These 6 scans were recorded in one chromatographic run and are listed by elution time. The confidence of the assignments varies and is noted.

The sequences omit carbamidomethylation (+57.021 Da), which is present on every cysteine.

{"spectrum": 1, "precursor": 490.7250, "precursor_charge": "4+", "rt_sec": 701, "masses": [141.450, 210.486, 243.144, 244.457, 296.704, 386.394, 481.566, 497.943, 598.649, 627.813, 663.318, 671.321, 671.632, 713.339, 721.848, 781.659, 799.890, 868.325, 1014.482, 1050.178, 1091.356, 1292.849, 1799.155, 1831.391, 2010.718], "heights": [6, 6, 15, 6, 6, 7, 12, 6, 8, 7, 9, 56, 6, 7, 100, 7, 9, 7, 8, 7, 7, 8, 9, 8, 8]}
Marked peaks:
y9++	627.813
y10++ +S	671.321
y11++ +T	721.848
y11+++	481.566
y13++ +GV	799.890
y11-NH3++	713.339
Call: SCGGGVTSQERHCLQQR, 0.90
Mods: only the fixed ones | Calculated monoisotopic mass: 1958.8799 Da | Bonds covered: 4 of 16 | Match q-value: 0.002

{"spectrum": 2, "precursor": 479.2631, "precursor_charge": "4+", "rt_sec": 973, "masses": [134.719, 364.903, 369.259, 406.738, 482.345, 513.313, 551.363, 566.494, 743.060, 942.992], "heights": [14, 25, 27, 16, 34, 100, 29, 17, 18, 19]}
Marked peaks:
y4+	513.313
y7++ +NGK	406.738
b3+ +RLV	369.259
b4+ +L	482.345
Call: RLVLCM(+15.99)ELANGKPQIR, 0.90
Mods: oxidation on M6 | Calculated monoisotopic mass: 1913.0339 Da | Bonds covered: 4 of 15 | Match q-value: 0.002

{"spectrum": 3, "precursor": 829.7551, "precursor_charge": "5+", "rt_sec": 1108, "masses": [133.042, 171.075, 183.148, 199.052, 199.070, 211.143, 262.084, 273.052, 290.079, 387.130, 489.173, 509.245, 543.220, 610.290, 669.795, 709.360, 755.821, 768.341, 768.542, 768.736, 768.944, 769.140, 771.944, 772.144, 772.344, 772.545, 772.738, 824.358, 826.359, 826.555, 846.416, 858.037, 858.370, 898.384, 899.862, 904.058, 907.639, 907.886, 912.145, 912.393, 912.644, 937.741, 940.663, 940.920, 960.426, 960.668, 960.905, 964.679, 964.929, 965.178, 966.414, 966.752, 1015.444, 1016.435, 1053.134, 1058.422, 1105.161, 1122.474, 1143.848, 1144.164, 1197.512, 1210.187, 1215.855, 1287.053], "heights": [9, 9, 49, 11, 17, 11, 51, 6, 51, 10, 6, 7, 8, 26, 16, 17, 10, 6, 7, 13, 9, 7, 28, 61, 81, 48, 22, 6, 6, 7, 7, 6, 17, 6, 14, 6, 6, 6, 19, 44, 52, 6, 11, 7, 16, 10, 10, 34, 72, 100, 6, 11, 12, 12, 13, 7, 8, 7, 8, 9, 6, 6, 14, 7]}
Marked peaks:
y4+	509.245
y5+ +T	610.290
y6+ +V	709.360
y7+ +H	846.416
y12++	669.795
y14++ +GD	755.821
y16++ +CQ	899.862
y22+++	824.358
y23+++ +T	858.037
y26+++ +STH	966.414
y27+++ +F	1015.444
y28+++ +L	1053.134
y30+++ +GV	1105.161
y33+++ +GCD	1215.855
y35^5 +PI	771.944
b2+ +CE	290.079
b3+ +P	387.130
a1+	133.042
a2+	262.084
precursor-NH3^5	826.359
int(PIGCD)	543.220
y35^5 isotope	772.144
y35^5 2nd isotope	772.344
y35^5 3rd isotope	772.545
precursor-NH3^5 isotope	826.555
y23+++ isotope	858.370
y26+++ isotope	966.752
Call: CEPIGCDGVLFSTHTLDKCGVCQGDGSSCTHVTGNYR, 0.90
Mods: only the fixed ones | Calculated monoisotopic mass: 4143.7602 Da | Bonds covered: 16 of 36 | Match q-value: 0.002

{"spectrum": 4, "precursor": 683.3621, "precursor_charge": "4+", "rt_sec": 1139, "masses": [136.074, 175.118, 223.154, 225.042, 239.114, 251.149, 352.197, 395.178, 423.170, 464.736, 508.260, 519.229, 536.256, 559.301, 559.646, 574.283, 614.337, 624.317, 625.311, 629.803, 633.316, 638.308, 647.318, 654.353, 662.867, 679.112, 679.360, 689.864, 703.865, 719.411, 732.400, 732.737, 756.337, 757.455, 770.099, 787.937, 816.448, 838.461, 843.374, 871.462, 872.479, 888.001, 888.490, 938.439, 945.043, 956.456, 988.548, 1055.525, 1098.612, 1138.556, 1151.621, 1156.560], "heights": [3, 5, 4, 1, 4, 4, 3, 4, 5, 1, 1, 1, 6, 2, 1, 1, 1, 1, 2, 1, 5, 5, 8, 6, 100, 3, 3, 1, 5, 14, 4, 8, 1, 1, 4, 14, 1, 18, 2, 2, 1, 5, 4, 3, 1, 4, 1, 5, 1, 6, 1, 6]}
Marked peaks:
y1+ +R	175.118
y6+	757.455
y7+ +D	872.479
y11++	614.337
y12++ +P	662.867
y13++ +I	719.411
y14++ +H	787.937
y15++ +T	838.461
y16++ +V	888.001
y20+++	732.400
y21+++ +L	770.099
b4+	423.170
b5+ +L	536.256
b7+ +GY	756.337
b8+ +S	843.374
b9+ +L	956.456
b10+ +V	1055.525
b11+ +T	1156.560
b12++ +H	647.318
b13++ +I	703.865
y12-NH3++	654.353
b5-NH3+	519.229
b9-H2O+	938.439
b11-H2O+	1138.556
b12-H2O++	638.308
a4+	395.178
a5+	508.260
precursor-NH3++++	679.112
int(HL-CO)	223.154
int(TH)	239.114
int(HL)	251.149
int(THI)	352.197
imm(Y)	136.074
precursor-NH3++++ isotope	679.360
y20+++ isotope	732.737
Call: GNNHLGYSLVTHIPAGARDIQIVER, 0.99
Mods: none | Calculated monoisotopic mass: 2729.4361 Da | Bonds covered: 13 of 24 | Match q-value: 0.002

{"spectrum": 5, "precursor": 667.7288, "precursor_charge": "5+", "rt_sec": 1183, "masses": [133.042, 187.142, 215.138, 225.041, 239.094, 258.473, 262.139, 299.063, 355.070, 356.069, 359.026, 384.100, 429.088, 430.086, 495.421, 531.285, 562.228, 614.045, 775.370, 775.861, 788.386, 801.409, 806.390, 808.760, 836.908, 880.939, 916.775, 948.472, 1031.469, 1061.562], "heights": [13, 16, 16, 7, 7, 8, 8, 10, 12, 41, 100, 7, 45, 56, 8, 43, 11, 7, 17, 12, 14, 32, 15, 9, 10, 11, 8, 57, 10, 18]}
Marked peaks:
y2+ +DK	262.139
y7+	801.409
y8+ +F	948.472
y9+ +L	1061.562
y9++	531.285
y14++	775.370
b2+ +LT	215.138
b14++	788.386
b15++ +P	836.908
a2+	187.142
imm(C(cam))	133.042
Call: LTDLRGVCVSGKCEPIGCDGVLFSTHTLDK, 0.90
Mods: only the fixed ones | Calculated monoisotopic mass: 3333.6156 Da | Bonds covered: 8 of 29 | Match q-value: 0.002

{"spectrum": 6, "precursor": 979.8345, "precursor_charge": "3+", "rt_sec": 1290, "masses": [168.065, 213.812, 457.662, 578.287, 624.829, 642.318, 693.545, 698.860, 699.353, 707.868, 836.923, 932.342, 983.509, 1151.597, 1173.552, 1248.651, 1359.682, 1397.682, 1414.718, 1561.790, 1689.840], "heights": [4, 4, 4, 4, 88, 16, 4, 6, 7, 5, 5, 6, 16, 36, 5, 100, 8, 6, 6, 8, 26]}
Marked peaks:
y9+	983.509
y11+ +PA	1151.597
y12+ +P	1248.651
y12++	624.829
b13+	1414.718
b13++	707.868
b14+ +F	1561.790
b15+ +Q	1689.840
y13-NH3+	1359.682
b11-H2O++	578.287
b12-H2O++	642.318
b13-NH3+	1397.682
b13-H2O++	698.860
b13-NH3++	699.353
Call: QTSSERLGLNSQLFQPPAPEVELGPSR, 0.60; or other, 0.40

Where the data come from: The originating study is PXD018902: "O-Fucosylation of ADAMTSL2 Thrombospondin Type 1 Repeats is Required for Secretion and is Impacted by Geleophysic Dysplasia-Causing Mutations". Origin (species): Mus musculus. Ni-NTA-purified ADAMTSL2-Myc-6xHis denatured in urea, reduced with TCEP, alkylated with iodoacetamide, digested with trypsin or chymotrypsin, ZipTip desalted; nano-LC C18 30 min gradient, Q Exactive positive mode, top-10 HCD data-dependent MS/MS. Sample details: strain: HEK293T (expression host); material: purified recombinant ADAMTSL2-Myc-6xHis protein. enzyme=trypsin. Fragmentation: HCD; instrument: Q Exactive.